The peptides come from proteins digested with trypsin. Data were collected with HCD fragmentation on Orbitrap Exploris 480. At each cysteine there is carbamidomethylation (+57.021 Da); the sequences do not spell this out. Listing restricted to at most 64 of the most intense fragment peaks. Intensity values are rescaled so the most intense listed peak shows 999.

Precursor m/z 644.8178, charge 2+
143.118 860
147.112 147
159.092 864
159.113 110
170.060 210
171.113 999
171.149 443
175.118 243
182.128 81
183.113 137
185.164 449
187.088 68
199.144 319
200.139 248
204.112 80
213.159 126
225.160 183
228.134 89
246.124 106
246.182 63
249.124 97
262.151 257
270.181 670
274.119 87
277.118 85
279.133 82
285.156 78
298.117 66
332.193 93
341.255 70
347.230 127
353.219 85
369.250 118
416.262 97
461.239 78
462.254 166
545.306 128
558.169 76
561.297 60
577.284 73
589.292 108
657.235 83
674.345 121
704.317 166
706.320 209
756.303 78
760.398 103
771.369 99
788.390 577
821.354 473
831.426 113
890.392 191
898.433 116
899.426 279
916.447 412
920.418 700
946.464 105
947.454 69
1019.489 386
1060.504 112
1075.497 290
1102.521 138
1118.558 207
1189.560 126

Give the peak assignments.
y1 +R 175.118, y3 +QL 416.262, y4 +E 545.306, y5 +E 674.345, y6 +N 788.390, y7 +Q 916.447, y8 +W 1102.521, y9 +S 1189.560, y6-NH3 771.369, y7-H2O 898.433, y7-NH3 899.426, a2 159.113, Imm-W 159.092

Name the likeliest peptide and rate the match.
1. VSWQNEEQLR (prob. 99%)

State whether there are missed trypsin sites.
Missed sites: 0.